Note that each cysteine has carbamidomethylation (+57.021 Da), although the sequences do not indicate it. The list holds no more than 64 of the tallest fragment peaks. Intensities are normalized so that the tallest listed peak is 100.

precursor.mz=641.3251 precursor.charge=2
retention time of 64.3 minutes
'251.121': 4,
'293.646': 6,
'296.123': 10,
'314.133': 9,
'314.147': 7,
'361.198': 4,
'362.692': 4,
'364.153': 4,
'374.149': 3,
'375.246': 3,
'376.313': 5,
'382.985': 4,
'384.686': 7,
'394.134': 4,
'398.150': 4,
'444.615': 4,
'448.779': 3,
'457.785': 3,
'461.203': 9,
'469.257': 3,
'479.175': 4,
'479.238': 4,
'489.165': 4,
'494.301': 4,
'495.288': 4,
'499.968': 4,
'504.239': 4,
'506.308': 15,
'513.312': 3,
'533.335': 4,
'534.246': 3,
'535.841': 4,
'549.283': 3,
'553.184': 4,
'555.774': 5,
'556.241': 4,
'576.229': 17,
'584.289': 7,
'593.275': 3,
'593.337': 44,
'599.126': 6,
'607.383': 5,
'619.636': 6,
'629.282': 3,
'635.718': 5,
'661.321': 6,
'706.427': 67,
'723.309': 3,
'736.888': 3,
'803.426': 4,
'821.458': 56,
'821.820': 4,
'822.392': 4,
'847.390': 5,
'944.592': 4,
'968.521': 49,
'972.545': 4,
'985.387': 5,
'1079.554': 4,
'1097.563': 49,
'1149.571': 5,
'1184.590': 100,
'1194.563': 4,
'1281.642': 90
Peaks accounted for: 506.308 (y4); 593.337 (y5 +S); 706.427 (y6 +L); 821.458 (y7 +D); 968.521 (y8 +F); 1097.563 (y9 +E); 549.283 (y9++); 1184.590 (y10 +S); 314.133 (b3 +PSE); 461.203 (b4 +F); 576.229 (b5 +D); 847.390 (b8 +LSA); 803.426 (y7-H2O); 1079.554 (y9-H2O); 584.289 (y10-NH3++); 296.123 (b3-H2O); 1281.642 (precursor); 364.153 (int(SEF)); 479.175 (int(SEFD))
Candidates:
* PSEFDLSAFLR (0.99)
PTMs: none
Elemental formula: C59H88N14O18
Calculated mass: 1280.6401 Da
Explained intensity: 74%
Bonds covered: 8 of 10
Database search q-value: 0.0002
Protein match: Beta-galactosidase (lacZ, P00722)
Protein positions: 169-179
Precursor neutral mass: 1280.636 Da
Peptide ends: one end was not made by the enzyme
Order taken from the database: F9-R11

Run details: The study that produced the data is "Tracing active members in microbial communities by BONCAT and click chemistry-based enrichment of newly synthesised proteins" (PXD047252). Species listed for the study: Saccharomyces cerevisiae and Escherichia coli str. K-12 substr. W3110. Recorded for this sample: extract: newly synthesised protein eluate (amino acid-blocked streptavidin beads). The enzyme used for digestion was trypsin. The instrument used was Bruker Daltonics timsTOF series.